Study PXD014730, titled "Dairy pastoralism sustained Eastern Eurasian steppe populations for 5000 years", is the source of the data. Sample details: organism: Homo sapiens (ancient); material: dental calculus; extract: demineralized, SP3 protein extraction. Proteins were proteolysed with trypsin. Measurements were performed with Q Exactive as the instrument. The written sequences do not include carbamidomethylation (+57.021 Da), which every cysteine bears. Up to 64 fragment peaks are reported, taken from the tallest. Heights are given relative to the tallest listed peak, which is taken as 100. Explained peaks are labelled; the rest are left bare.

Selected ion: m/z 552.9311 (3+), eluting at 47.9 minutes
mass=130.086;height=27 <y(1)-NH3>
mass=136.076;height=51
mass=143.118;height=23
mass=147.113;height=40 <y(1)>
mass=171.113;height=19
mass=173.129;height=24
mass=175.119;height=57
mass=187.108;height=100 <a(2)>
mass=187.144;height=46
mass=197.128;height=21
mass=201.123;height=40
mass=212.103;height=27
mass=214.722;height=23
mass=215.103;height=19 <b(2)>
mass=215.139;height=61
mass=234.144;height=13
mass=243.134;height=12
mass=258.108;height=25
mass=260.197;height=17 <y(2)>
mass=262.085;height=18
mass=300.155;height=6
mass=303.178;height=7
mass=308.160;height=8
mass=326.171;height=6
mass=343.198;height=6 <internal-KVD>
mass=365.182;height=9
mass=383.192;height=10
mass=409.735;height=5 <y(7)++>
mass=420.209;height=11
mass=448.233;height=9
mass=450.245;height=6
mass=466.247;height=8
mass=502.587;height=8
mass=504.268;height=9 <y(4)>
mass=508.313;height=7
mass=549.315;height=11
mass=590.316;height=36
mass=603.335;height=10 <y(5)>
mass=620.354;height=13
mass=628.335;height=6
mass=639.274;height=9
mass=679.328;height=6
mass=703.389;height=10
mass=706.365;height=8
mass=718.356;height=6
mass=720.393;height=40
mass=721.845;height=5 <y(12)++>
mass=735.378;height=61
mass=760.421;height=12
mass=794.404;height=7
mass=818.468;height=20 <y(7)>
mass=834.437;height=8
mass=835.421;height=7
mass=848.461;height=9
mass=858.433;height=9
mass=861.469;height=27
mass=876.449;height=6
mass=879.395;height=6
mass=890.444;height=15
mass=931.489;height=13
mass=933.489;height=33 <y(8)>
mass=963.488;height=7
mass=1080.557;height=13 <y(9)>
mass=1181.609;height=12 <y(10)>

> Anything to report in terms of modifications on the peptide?
Modified: yes (deamidation on N7).

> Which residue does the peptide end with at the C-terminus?
K, lysine.

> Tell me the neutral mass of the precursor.
1655.771 Da [(m/z − 1.00728) × 3].

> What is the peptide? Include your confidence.
DVTCTFN(+0.98)SKVDELK
Conf.: 99%

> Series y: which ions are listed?
y1, y2, y4, y5, y7, y8, y9, y10 and y12.

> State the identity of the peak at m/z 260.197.
Peak m/z 260.197 -> y(2): the last 2 residues (LK), charge 1+.

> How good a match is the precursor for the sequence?
The error is +0.1 ppm relative to the theoretical m/z of 552.9310.

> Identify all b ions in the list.
b2.